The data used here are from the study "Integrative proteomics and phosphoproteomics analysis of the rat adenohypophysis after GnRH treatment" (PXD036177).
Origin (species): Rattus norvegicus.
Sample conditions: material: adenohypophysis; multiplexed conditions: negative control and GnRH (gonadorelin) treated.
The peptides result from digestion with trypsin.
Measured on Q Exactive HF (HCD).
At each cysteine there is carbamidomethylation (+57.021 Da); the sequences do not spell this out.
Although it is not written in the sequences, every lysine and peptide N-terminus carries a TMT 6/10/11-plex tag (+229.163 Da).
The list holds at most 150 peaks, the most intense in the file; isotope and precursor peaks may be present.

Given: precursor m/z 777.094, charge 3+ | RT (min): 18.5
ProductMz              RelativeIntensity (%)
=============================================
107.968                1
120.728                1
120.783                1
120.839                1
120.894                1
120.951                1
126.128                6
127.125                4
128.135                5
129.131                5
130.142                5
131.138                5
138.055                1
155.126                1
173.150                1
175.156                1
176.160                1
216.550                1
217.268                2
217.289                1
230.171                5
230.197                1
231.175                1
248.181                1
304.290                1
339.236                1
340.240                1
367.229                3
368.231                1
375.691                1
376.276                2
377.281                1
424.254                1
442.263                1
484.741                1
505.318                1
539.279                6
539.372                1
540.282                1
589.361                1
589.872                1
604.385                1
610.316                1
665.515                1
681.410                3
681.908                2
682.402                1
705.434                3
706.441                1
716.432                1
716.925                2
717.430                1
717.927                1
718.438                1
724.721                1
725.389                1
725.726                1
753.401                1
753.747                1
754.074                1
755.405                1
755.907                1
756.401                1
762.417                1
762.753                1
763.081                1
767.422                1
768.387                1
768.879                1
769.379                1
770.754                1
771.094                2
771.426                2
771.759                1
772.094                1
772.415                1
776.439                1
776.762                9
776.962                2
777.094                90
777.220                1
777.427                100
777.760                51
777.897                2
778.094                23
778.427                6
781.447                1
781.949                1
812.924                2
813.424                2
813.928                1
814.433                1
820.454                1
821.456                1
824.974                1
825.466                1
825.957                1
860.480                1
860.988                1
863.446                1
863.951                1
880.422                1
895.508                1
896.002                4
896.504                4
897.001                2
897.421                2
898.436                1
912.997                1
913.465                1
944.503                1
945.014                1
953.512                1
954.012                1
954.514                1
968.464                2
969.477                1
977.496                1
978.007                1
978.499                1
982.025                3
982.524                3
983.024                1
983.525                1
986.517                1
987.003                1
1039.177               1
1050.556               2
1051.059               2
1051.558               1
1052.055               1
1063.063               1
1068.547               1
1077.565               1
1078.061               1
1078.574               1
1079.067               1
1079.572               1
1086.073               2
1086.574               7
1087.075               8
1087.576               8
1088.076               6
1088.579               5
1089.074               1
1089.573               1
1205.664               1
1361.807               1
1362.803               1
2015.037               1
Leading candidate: HGDAASEAPSKDTVEK
Chance of being right: 0.99
Runners-up: none close
Mods: only the fixed ones | Elemental formula: C91[13C]12H168N23[15N]3O34 | Calculated mass: 2328.2530 Da | Share of listed intensity explained: 81% | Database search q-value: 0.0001 | From protein: Chromogranin-A (Chga, P10354) | Taxon: Rattus norvegicus | Measured neutral mass: 2328.260 Da | Residues whose order the peaks leave open: P9-S10
Ion assignments: reporter ion (126.13), reporter ion (127.13), reporter ion (128.14), reporter ion (129.13), reporter ion (130.14), reporter ion (131.14), intact tag (230.17), intact tag isotope (231.18), a1 (339.24), a1 isotope (340.24), b1 (367.23), b1 isotope (368.23), b6-H2O++ (375.69), y1 (376.28), y1 isotope (377.28), b2 (424.25), b8++ (484.74), y2 (505.32), b3 (539.28), b3 isotope (540.28), y6++ (589.36), y3 (604.39), b4 (610.32), y8++ (681.41), y8++ isotope (681.91), y4 (705.43), y4 isotope (706.44), y9++ (716.93), y9++ isotope (717.43), y9++ 2nd isotope (717.93), b11++ (755.41), b11++ isotope (755.91), b6 (768.39), parent-H2O+++ (771.09), parent-H2O+++ isotope (771.43), parent-H2O+++ 2nd isotope (771.76), parent-H2O+++ 3rd isotope (772.09), parent+++ (777.09), parent+++ isotope (777.43), parent+++ 2nd isotope (777.76), parent+++ 3rd isotope (778.09), y10++ (781.45), y10++ isotope (781.95), b12++ (812.92), b12++ isotope (813.42), b12++ 2nd isotope (813.93), b12++ 3rd isotope (814.43), y5 (820.45), y5 isotope (821.46), y11++ (824.97), y12++ (860.48), y12++ isotope (860.99), b13++ (863.45), b13++ isotope (863.95), y13++ (896.00), y13++ isotope (896.50), y13++ 2nd isotope (897.00), b7 (897.42), y14-H2O++ (944.50), y14++ (953.51), y14++ isotope (954.01), y14++ 2nd isotope (954.51), b8 (968.46), b15++ (977.50), y15++ (982.03), y15++ isotope (982.52), y15++ 2nd isotope (983.02), y15++ 3rd isotope (983.53), y8 (1361.81), y8 isotope (1362.80)